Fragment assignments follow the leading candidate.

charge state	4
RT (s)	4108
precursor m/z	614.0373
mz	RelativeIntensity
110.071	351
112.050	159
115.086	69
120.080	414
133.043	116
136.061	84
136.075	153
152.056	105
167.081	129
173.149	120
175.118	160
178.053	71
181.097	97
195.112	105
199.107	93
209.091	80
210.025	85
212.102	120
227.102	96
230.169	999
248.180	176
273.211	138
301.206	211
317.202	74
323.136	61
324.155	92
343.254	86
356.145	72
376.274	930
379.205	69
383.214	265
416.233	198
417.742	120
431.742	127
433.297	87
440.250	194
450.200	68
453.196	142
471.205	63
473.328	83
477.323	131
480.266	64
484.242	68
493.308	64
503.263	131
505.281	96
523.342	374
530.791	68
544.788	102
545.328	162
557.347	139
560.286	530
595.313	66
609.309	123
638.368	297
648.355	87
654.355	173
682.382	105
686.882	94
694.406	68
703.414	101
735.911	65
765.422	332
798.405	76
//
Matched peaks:
y1 +K(tmt): 376.27
y2 +F: 523.34
y3 +D: 638.37
y4 +C(cam): 798.41
b1 +(tmt)-A: 301.21
b3 +PF: 545.33
b4 +H: 682.38
b5-H3PO4: 765.42
b5-H3PO4²⁺: 383.21
b6-H3PO4²⁺: 431.74
b7-H3PO4²⁺: 480.27
b8-H3PO4²⁺: 544.79
b9-H3PO4²⁺: 609.31
a1: 273.21
int(PPE): 324.16
int(PEE): 356.15
int(PPEE): 453.20
imm. H: 110.07
imm. F: 120.08
imm. C(cam): 133.04
cleaved tag: 230.17
Best candidate: (tmt)-APFHT(ph)PPEEPNEC(cam)DFK(tmt)
Est. probability: 0.99
PTMs: a TMT 6/10/11-plex tag on the N-terminus, phosphorylation on T5, carbamidomethylation on C13 and a TMT 6/10/11-plex tag on K16 | Bond coverage: 7 of 15 | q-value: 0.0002 | From protein: Protein DBF4 homolog A (DBF4, Q9UBU7) | Taxon: Homo sapiens | Observed mass: 2452.120 Da | Stretches of unproven order: P2-F3, T5-E12

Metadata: The origin of the sample is Homo sapiens. Digestion enzyme: trypsin. The instrument was Q Exactive.